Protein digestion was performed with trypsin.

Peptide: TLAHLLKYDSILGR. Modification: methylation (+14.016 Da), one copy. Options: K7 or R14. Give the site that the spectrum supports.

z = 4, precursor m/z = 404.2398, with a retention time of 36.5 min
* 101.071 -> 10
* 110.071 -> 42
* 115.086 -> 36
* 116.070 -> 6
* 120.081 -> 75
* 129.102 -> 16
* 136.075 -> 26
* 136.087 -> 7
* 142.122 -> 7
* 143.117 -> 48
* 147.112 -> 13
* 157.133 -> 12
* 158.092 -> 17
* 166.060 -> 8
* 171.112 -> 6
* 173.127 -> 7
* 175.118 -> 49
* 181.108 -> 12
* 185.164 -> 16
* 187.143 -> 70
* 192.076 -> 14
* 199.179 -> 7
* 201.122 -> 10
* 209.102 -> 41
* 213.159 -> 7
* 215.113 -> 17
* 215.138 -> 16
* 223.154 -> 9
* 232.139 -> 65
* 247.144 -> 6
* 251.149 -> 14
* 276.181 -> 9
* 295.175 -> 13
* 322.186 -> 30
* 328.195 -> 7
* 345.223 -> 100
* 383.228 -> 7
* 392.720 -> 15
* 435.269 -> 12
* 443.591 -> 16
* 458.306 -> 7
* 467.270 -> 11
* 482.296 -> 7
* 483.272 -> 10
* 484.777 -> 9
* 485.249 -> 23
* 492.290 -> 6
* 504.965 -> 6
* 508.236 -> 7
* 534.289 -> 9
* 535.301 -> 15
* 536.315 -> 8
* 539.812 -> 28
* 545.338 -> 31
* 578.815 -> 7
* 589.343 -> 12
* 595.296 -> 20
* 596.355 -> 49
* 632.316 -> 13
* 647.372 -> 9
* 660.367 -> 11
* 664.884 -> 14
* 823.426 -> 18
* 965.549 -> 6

It is on K7, making the peptide TLAHLLK[Methyl]YDSILGR. The assignment to K7 agrees with y1 at 175.118, y2 at 232.139 and y3 at 345.223, while the assignment to R14 does not.

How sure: probable, 90%
Peak labels: 175.118: y1, 232.139: y2, 345.223: y3, 458.306: y4, 545.338: y5, 660.367: y6, 823.426: y7, 483.272: y8^2+, 539.812: y9^2+, 596.355: y10^2+, 664.884: y11^2+, 443.591: y11^3+, 467.270: y12^3+, 504.965: y13^3+, 215.138: b2, 536.315: b5, 535.301: b9^2+, 578.815: b10^2+, 158.092: y1-NH3, 215.113: y2-NH3, 328.195: y3-NH3, 187.143: a2, 143.117: internal LG-CO, 171.112: internal LG, 173.127: internal SI-CO, 181.108: internal AH-CO, 201.122: internal SI, 209.102: internal AH, 223.154: internal HL-CO, 251.149: internal HL, 322.186: internal LAH, 435.269: internal LAHL, 508.236: internal K[Methyl]YDS, 534.289: internal LK[Methyl]YD, 110.071: Imm-H, 136.075: Imm-Y